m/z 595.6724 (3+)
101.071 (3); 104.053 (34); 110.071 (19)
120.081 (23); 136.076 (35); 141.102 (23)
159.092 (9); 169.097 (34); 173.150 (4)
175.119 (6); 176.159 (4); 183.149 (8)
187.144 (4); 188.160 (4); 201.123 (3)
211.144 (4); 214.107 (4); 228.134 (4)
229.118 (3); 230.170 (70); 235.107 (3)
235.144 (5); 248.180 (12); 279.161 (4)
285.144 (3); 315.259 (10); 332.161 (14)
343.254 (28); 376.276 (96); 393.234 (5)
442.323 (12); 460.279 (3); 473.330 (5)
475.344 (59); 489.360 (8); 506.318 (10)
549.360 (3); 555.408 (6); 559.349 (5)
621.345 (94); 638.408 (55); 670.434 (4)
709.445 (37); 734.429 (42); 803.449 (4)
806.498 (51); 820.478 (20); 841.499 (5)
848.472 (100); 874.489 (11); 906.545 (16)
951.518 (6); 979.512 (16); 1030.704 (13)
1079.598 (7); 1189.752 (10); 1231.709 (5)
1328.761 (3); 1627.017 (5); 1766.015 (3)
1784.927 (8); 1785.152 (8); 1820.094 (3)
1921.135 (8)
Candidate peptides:
1. [TMT6plex]-LYDLNMPAYVK[TMT6plex], probability 0.99
Mods: a TMT 6/10/11-plex tag on the N-terminus and a TMT 6/10/11-plex tag on K11; Chemical formula: C78[13C]8H135N15[15N]2O21S; Monoisotopic mass: 1783.9948 Da; Precursor mass error: +0.3 ppm; Explained intensity: 75%; Cleavages seen: 10 of 10; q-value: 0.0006; Protein: SH2/SH3 adapter protein NCK1 (NCK1, P16333); Residues: 104-114
Peaks accounted for:
104.05  Imm-M
136.08  Imm-Y
141.10  PA-28 internal
169.10  PA internal
201.12  DL-28 internal
228.13  LN internal
229.12  DL internal
230.17  whole tag
235.11  AY internal
315.26  a1
332.16  PAY internal
343.25  b1
376.28  y1
475.34  y2
506.32  b2
621.35  b3
638.41  y3
709.45  y4
734.43  b4
806.50  y5
820.48  a5
848.47  b5
951.52  a6
979.51  b6

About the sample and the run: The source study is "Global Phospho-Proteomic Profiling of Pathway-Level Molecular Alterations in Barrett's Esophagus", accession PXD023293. Taxonomy: Homo sapiens. Digest: trypsin. Spectra from Q Exactive HF-X. The peak lists were processed by MaxQuant, which moves fragments of known charge to their 1+ m/z.